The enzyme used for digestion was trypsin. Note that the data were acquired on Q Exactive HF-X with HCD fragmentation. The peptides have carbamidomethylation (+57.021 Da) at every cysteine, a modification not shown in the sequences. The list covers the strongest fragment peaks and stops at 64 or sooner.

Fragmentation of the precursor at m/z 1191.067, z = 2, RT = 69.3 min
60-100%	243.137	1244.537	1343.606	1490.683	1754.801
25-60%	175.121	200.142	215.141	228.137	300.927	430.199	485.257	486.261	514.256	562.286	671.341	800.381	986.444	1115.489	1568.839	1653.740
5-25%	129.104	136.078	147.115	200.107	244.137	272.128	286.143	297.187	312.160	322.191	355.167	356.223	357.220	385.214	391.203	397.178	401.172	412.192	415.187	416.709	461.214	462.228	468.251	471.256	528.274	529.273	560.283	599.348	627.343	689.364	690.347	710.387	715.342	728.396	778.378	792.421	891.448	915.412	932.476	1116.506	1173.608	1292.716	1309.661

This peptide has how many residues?
Residue count: 19.

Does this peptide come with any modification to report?
No, none.

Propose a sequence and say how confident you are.
IELDGVTYFVEEADEWYFR (0.99)

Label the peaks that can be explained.
mz,ion
243.137,b2
1490.683,y11
1244.537,y9
1343.606,y10
1754.801,y13
986.444,y7
1115.489,y8
1653.740,y12
800.381,y5
485.257,y3
215.141,a2
175.121,y1
671.341,y4
415.187,internal-ELDG
322.191,y2
915.412,y6
385.214,internal-LDGV
272.128,internal-DGV
599.348,a6
286.143,internal-LDG
627.343,b6
471.256,b4
710.387,b7-H2O
356.223,b3
136.078,Y immonium
891.448,b8
412.192,internal-TYF
528.274,b5
728.396,b7

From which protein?
HesB/YadR/YfhF family protein (RAK27_16580, A0AAW9K3B3, Carnobacterium maltaromaticum), residues 57 to 75.

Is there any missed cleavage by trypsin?
It has none.

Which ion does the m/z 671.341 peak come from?
The ion observed at m/z 671.341 is y4. It represents the last 4 residues (WYFR), charge 1+.